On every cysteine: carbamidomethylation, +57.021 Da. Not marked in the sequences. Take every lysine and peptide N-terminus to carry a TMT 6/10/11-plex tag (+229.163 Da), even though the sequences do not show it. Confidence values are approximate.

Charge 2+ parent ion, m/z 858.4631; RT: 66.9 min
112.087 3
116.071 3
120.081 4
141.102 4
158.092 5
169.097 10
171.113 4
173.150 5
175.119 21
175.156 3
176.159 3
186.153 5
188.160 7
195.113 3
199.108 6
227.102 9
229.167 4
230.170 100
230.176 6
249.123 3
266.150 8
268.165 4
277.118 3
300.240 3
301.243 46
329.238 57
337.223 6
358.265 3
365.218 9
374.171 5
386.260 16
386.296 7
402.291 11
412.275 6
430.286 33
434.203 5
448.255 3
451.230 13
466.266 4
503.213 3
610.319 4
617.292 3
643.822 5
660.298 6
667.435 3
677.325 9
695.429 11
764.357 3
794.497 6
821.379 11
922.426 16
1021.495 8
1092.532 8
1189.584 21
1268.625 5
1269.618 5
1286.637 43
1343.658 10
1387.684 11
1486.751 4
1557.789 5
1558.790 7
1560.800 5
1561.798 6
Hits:
1. VTPPAVTGSPEFER, probability 0.99
Mass error: +1.4 ppm
Explained intensity: 83%
Bonds covered: 11 of 13
Protein match: Microsomal glutathione S-transferase 2 (MGST2, Q99735)
Location: 35-48
Organism: Homo sapiens
Order not shown by the fragments: P10-E11, F12-E13
Identified fragments: 112.087: Imm-R-NH3, 120.081: Imm-F, 141.102: int(PA-CO), 158.092: y1-NH3+, 169.097: int(PA), 171.113: int(AV), 175.119: y1+, 195.113: int(PP), 199.108: int(TP), 227.102: int(PE), 230.170: intact tag, 249.123: int(EF-CO), 266.150: int(PPA), 268.165: int(PAV), 277.118: int(EF), 301.243: a1+, 329.238: b1+, 365.218: int(PPAV), 374.171: int(PEF), 402.291: a2+, 412.275: b2-H2O+, 430.286: b2+, 434.203: y3-NH3+, 451.230: y3+, 466.266: int(PPAVT), 503.213: int(PEFE), 643.822: y12++, 660.298: y5-NH3+, 667.435: a5+, 677.325: y5+, 695.429: b5+, 764.357: y6+, 794.497: b6+, 821.379: y7+, 922.426: y8+, 1021.495: y9+, 1092.532: y10+, 1189.584: y11+, 1268.625: y12-H2O+, 1269.618: y12-NH3+, 1286.637: y12+, 1387.684: y13+

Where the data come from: Sample source (organism): Homo sapiens. Recorded for this sample: run type: fraction series; material: cells; fraction: 3. Protease: trypsin. Which instrument and fragmentation? Q Exactive HF and HCD.